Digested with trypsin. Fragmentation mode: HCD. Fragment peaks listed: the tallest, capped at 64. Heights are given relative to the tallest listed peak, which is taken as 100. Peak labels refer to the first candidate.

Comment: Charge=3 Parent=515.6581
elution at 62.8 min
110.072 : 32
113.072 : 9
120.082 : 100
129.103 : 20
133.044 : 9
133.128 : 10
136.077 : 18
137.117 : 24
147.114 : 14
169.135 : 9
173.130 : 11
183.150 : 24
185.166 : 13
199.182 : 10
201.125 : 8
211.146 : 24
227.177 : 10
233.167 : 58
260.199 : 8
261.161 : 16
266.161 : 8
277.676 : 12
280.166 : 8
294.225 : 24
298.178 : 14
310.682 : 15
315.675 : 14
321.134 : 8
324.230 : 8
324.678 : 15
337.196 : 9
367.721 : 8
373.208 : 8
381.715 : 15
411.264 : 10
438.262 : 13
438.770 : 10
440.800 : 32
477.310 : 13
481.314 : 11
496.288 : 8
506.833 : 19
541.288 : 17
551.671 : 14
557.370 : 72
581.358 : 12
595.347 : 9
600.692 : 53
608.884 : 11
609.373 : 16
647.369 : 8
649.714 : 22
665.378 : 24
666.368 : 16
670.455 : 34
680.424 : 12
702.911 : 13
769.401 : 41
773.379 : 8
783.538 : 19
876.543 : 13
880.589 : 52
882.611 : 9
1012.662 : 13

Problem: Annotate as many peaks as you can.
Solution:
110.07 imm. H
129.10 y1-H2O
147.11 y1
260.20 y2
266.16 b2
280.17 internal LPS-H2O
298.18 internal LPS
324.23 internal PLL
324.68 b6-NH3²⁺
373.21 b7-NH3²⁺
381.72 b7²⁺
411.26 internal LLPS
438.26 b8²⁺
440.80 y8²⁺
557.37 y5
647.37 b6-H2O
665.38 b6
670.46 y6
783.54 y7
880.59 y8

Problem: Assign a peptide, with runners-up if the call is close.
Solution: HKLSQAPLLPSLLK - very strong, 99%

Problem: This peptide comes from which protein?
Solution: Hamartin (TSC1, Q92574), residues 105 to 118.